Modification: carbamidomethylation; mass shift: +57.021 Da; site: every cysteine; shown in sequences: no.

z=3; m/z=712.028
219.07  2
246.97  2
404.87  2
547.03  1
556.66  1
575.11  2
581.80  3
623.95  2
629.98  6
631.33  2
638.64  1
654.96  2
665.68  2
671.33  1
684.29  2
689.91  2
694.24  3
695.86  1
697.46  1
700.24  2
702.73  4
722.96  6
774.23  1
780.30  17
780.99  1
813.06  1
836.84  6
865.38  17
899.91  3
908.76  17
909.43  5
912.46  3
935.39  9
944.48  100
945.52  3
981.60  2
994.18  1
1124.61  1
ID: FVASGIDNPAGM(+15.99)KNPTSGNLK
Estimated confidence: high
Not ruled out: none
PTMs: oxidation on M12
Molecular formula: C91H148N26O31S
Calculated mass: 2133.0525 Da
Share of listed intensity explained: 79%
Cleavages seen: 7 of 20
From protein: Phospho-2-dehydro-3-deoxyheptonate aldolase (C8U37_11281, A0A2T5IJ43)
Protein positions: 169-189
Species: Trichococcus patagoniensis
Order taken from the database: F1-V2, N8-A10, G11-K21
Interpreted peaks:
246.97  b2
575.11  b6
581.80  y11²⁺
629.98  y19³⁺
722.96  y14²⁺
780.30  y15²⁺
836.84  y16²⁺
865.38  y17²⁺
899.91  y18-H2O²⁺
908.76  y18²⁺
935.39  y19-H2O²⁺
944.48  y19²⁺

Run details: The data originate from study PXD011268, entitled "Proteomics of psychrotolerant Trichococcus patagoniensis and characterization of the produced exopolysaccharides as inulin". The origin of the sample is Trichococcus patagoniensis. The proteins were cleaved with trypsin. Fragmentation was carried out by CID, with LTQ Orbitrap as the instrument. MS2 resolution: low (0.5 m/z tolerance).